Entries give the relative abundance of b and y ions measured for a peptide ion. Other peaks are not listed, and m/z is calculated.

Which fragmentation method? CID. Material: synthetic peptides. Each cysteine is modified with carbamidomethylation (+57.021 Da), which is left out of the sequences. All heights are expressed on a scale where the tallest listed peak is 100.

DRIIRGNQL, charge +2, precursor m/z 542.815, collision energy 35
```text
485.301 | 100% "y8++"
477.267 | 10% "b8++"
813.494 | 6% "y7"
413.238 | 4% "b7++"
498.303 | 3% "b4"
700.410 | 3% "y6"
260.160 | 2% "y2"
272.135 | 2% "b2"
327.706 | 2% "b5++"
587.326 | 1% "y5"
385.219 | 1% "b3"
654.405 | 1% "b5"
431.225 | 1% "y4"
356.217 | 1% "b6++"
711.426 | 1% "b6"
294.167 | 1% "y5++"
825.469 | 1% "b7"
407.251 | 1% "y7++"
953.528 | 1% "b8"
374.203 | 1% "y3"
249.655 | 1% "b4++"
```

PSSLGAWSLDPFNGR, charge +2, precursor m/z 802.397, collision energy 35
```text
590.305 | 100% "y5"
1014.489 | 54% "b10"
905.448 | 33% "y8"
1091.527 | 23% "y9"
705.331 | 18% "y6"
699.346 | 14% "b7"
786.378 | 14% "b8"
1219.585 | 14% "y11"
899.462 | 10% "b9"
818.416 | 9% "y7"
513.267 | 8% "b6"
710.354 | 7% "y13++"
1162.564 | 7% "y10"
753.870 | 5% "y14++"
385.208 | 3% "b4"
442.230 | 2% "b5"
1332.670 | 2% "y12"
610.296 | 2% "y11++"
546.267 | 2% "y9++"
1429.675 | 2% "b14"
581.786 | 2% "y10++"
272.124 | 2% "b3"
1372.653 | 2% "b13"
493.252 | 1% "y4"
346.183 | 1% "y3"
1419.702 | 1% "y13"
1506.734 | 1% "y14"
232.140 | 1% "y2"
1258.610 | 1% "b12"
453.227 | 1% "y8++"
```

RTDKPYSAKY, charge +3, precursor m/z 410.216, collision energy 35
```text
524.283 | 100% "b9++"
364.684 | 48% "y6++"
501.278 | 47% "b4"
182.081 | 29% "y1"
373.183 | 28% "b3"
468.245 | 18% "y4"
460.235 | 16% "b8++"
381.201 | 15% "b6++"
381.213 | 15% "y3"
299.669 | 11% "b5++"
631.309 | 10% "y5"
728.361 | 8% "y6"
428.732 | 6% "y7++"
919.463 | 5% "b8"
258.156 | 3% "b2"
310.176 | 3% "y2"
761.394 | 2% "b6"
424.717 | 2% "b7++"
486.245 | 1% "y8++"
251.143 | 1% "b4++"
536.769 | 1% "y9++"
848.426 | 1% "b7"
598.331 | 1% "b5"
191.110 | 1% "y3++"
971.483 | 1% "y8"
187.095 | 1% "b3++"
```

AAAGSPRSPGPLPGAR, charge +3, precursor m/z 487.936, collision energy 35
```text
660.363 | 100% "y14++"
552.817 | 55% "y11++"
624.844 | 54% "y13++"
596.333 | 20% "y12++"
358.172 | 17% "b5"
400.230 | 15% "y4"
531.788 | 9% "b12++"
475.246 | 7% "b11++"
214.119 | 7% "b3"
610.367 | 6% "y6"
200.619 | 4% "y4++"
426.240 | 3% "y9++"
426.720 | 3% "b10++"
143.081 | 3% "b2"
611.326 | 3% "b7"
305.687 | 3% "y6++"
271.140 | 3% "b4"
667.389 | 3% "y7"
608.825 | 2% "b14++"
455.225 | 2% "b6"
382.724 | 2% "y8++"
398.209 | 2% "b9++"
504.291 | 2% "y10++"
644.344 | 2% "b15++"
698.358 | 2% "b8"
695.881 | 2% "y15++"
175.119 | 1% "y1"
580.315 | 1% "b13++"
513.314 | 1% "y5"
334.198 | 1% "y7++"
246.156 | 1% "y2"
306.167 | 1% "b7++"
852.432 | 1% "b10"
303.178 | 1% "y3"
764.441 | 1% "y8"
257.161 | 1% "y5++"
1062.569 | 1% "b12"
851.473 | 1% "y9"
795.411 | 1% "b9"
949.485 | 1% "b11"
152.092 | 1% "y3++"
```

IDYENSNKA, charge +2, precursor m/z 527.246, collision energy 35
```text
825.374 | 100% "y7"
482.722 | 43% "b8++"
229.118 | 40% "b2"
413.190 | 25% "y7++"
662.310 | 24% "y6"
940.401 | 20% "y8"
635.267 | 16% "b5"
419.225 | 16% "y4"
392.182 | 14% "b3"
836.342 | 12% "b7"
533.268 | 10% "y5"
521.224 | 8% "b4"
332.193 | 6% "y3"
218.150 | 5% "y2"
722.299 | 4% "b6"
964.437 | 2% "b8"
470.704 | 1% "y8++"
267.138 | 1% "y5++"
210.116 | 1% "y4++"
```

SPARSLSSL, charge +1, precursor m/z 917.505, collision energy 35
```text
786.410 | 100% "b8"
733.420 | 56% "y7"
412.230 | 52% "b4"
662.383 | 47% "y6"
699.378 | 34% "b7"
499.262 | 19% "b5"
612.346 | 16% "b6"
830.473 | 13% "y8"
419.250 | 6% "y4"
506.282 | 5% "y5"
306.166 | 1% "y3"
```

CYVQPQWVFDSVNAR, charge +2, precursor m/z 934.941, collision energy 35
```text
1318.654 | 100% "y11"
808.395 | 28% "y7"
423.170 | 25% "b3"
907.463 | 19% "y8"
551.228 | 17% "b4"
1446.712 | 14% "y12"
1061.487 | 14% "b8"
1093.542 | 11% "y9"
661.326 | 10% "y6"
659.831 | 10% "y11++"
324.101 | 9% "b2"
546.299 | 9% "y5"
723.860 | 6% "y12++"
962.419 | 6% "b7"
1545.781 | 4% "y13"
1208.556 | 4% "b9"
773.394 | 4% "y13++"
360.199 | 4% "y3"
776.340 | 4% "b6"
1323.583 | 3% "b10"
547.275 | 3% "y9++"
1221.601 | 2% "y10"
459.267 | 2% "y4"
1509.683 | 1% "b12"
1694.763 | 1% "b14"
1410.615 | 1% "b11"
854.926 | 1% "y14++"
1623.726 | 1% "b13"
648.281 | 1% "b5"
611.304 | 1% "y10++"
454.235 | 1% "y8++"
1708.844 | 1% "y14"
```

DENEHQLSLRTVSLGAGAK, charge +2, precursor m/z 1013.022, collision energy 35
```text
955.508 | 100% "y18++"
939.969 | 46% "b18++"
769.444 | 34% "y15++"
959.563 | 32% "y10"
1159.679 | 24% "y12"
890.987 | 23% "y17++"
1272.763 | 21% "y13"
866.364 | 19% "b7"
753.280 | 18% "b6"
904.450 | 18% "b17++"
1422.697 | 18% "b12"
875.940 | 17% "b16++"
840.421 | 13% "b15++"
603.346 | 13% "y7"
803.462 | 12% "y9"
1622.813 | 12% "b14"
403.230 | 9% "y5"
625.221 | 9% "b5"
1400.822 | 9% "y14"
811.910 | 9% "b14++"
711.852 | 8% "b12++"
953.396 | 8% "b8"
1066.480 | 7% "b9"
1222.581 | 7% "b10"
1072.647 | 7% "y11"
516.314 | 7% "y6"
833.965 | 7% "y16++"
755.368 | 6% "b13++"
702.414 | 5% "y8"
1750.872 | 5% "b16"
1323.629 | 3% "b11"
662.318 | 3% "b11++"
1509.729 | 3% "b13"
1679.835 | 3% "b15"
488.162 | 3% "b4"
700.915 | 2% "y14++"
580.343 | 2% "y12++"
346.208 | 2% "y4"
1537.881 | 2% "y15"
611.794 | 1% "b10++"
1878.930 | 1% "b18"
1807.893 | 1% "b17"
359.120 | 1% "b3"
1780.966 | 1% "y17"
480.285 | 1% "y10++"
1666.923 | 1% "y16"
402.235 | 1% "y9++"
```

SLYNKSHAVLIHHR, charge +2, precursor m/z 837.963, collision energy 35
```text
1069.601 | 100% "y9"
830.416 | 86% "b7"
449.237 | 79% "y3"
982.569 | 77% "y8"
675.405 | 74% "y5"
774.473 | 63% "y6"
1226.689 | 55% "b11"
1000.521 | 44% "b9"
737.905 | 37% "y12++"
562.321 | 33% "y4"
845.510 | 32% "y7"
1113.605 | 28% "b10"
794.447 | 24% "y13++"
1363.748 | 23% "b12"
656.373 | 22% "y11++"
901.453 | 22% "b8"
693.357 | 21% "b6"
1500.807 | 19% "b13"
312.178 | 19% "y2"
1311.739 | 10% "y11"
1197.696 | 8% "y10"
606.325 | 8% "b5"
478.230 | 8% "b4"
750.907 | 7% "b13++"
599.352 | 6% "y10++"
535.304 | 5% "y9++"
364.187 | 4% "b3"
682.378 | 3% "b12++"
1474.803 | 2% "y12"
557.306 | 2% "b10++"
491.788 | 1% "y8++"
451.230 | 1% "b8++"
415.711 | 1% "b7++"
```

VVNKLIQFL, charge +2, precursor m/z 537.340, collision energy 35
```text
795.509 | 100% "b7"
667.450 | 90% "b6"
471.792 | 88% "b8++"
875.535 | 73% "y7"
279.170 | 67% "y2"
407.229 | 50% "y3"
942.577 | 19% "b8"
520.313 | 19% "y4"
554.366 | 18% "b5"
199.144 | 16% "b2"
441.282 | 14% "b4"
633.397 | 10% "y5"
398.258 | 9% "b7++"
761.492 | 7% "y6"
313.187 | 5% "b3"
487.805 | 4% "y8++"
974.603 | 2% "y8"
438.271 | 2% "y7++"
381.250 | 1% "y6++"
334.229 | 1% "b6++"
```

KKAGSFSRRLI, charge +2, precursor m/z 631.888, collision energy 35
```text
566.341 | 100% "b10++"
567.841 | 29% "y10++"
509.799 | 20% "b9++"
503.793 | 15% "y9++"
619.356 | 10% "b6"
862.489 | 7% "b8"
1134.674 | 6% "y10"
401.287 | 6% "y3"
1006.579 | 4% "y9"
472.288 | 4% "b5"
385.256 | 4% "b4"
468.275 | 3% "y8++"
257.197 | 2% "b2"
791.489 | 2% "y6"
644.420 | 2% "y5"
878.521 | 2% "y7"
245.186 | 2% "y2"
935.542 | 2% "y8"
310.182 | 2% "b6++"
328.234 | 2% "b3"
1018.590 | 1% "b9"
396.248 | 1% "y6++"
1131.675 | 1% "b10"
```